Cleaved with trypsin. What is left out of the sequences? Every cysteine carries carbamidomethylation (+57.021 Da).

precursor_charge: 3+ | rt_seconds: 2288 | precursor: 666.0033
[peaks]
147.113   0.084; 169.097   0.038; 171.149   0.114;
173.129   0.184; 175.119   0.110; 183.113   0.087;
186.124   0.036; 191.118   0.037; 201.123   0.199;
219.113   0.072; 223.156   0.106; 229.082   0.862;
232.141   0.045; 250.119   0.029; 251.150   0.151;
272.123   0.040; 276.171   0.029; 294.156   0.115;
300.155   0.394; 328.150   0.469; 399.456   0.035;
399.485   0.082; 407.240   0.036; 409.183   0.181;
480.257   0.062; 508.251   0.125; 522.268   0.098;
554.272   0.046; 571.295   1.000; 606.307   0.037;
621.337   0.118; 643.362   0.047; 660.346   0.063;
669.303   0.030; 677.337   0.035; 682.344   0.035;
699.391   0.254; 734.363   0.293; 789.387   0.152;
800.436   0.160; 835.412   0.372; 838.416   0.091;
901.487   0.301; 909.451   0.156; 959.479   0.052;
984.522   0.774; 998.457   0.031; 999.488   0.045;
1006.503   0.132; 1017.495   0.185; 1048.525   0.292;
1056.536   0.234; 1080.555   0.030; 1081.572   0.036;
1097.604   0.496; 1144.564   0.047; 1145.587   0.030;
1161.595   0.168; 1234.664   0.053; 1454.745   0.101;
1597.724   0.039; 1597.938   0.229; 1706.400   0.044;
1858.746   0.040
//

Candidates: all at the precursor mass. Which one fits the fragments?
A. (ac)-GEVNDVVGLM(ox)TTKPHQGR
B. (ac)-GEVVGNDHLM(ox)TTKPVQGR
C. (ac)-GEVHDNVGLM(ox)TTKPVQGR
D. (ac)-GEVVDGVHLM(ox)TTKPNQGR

D - (ac)-GEVVDGVHLM(ox)TTKPNQGR. In terms of matched b and y ions, the counts are 5 for A, 4 for B, 4 for C and 11 for D.

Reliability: 99%
Annotated peaks: 175.12: y1+; 232.14: y2+; 571.30: y5+; 699.39: y6+; 800.44: y7+; 901.49: y8+; 1048.53: y9+; 1161.60: y10+; 1454.75: y13+; 229.08: b2+; 328.15: b3+; 554.27: y5-NH3+; 984.52: y9-CH4SO+; 1097.60: y10-CH4SO+; 1234.66: y11-CH4SO+; 300.16: a3+; 223.16: internal-HL-CO; 251.15: internal-HL; 272.12: internal-VDG; 294.16: internal-GVH; 407.24: internal-GVHL; 409.18: internal-DGVH
Likely co-fragmented peptide: FANYTGATAMAGR/2 at m/z 665.81, with 219.11: b2+; 606.31: y6+; 677.34: y7+; 734.36: y8+; 835.41: y9+